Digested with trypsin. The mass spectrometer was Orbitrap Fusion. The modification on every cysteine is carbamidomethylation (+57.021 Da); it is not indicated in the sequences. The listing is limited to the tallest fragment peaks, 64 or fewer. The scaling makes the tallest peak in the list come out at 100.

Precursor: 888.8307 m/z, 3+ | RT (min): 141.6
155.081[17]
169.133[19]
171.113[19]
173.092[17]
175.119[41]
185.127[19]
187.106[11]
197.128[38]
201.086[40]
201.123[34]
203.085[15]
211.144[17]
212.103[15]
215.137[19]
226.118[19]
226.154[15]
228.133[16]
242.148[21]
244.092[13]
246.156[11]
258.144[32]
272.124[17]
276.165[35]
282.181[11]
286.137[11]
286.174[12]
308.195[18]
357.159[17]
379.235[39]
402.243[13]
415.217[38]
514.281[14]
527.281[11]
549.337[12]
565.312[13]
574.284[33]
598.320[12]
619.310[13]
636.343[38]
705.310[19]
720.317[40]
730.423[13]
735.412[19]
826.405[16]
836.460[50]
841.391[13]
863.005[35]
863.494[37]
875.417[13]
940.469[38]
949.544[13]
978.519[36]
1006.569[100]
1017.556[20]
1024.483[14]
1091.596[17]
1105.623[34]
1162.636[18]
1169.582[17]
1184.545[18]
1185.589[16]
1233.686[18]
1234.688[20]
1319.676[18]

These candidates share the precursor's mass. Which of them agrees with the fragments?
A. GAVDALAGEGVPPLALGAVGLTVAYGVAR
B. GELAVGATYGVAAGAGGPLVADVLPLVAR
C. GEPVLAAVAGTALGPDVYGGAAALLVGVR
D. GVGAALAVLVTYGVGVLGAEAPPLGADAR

Option: A; peptide: GAVDALAGEGVPPLALGAVGLTVAYGVAR.

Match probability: 99%
Fragment ions: 175.12 y1; 228.13 b3; 242.15 internal-LAG; 244.09 internal-GEG; 246.16 y2; 282.18 internal-PLA; 286.14 internal-AVD; 308.20 internal-PPL; 379.24 internal-PPLA; 402.24 y4; 527.28 b6; 549.34 internal-PPLALG; 565.31 y5; 598.32 b7; 619.31 y6-NH3; 636.34 y6; 735.41 y7; 836.46 y8; 841.39 b10; 863.01 y18^2+; 940.47 b11; 949.54 y9; 1006.57 y10; 1105.62 y11; 1233.69 y13; 1234.69 y13 13C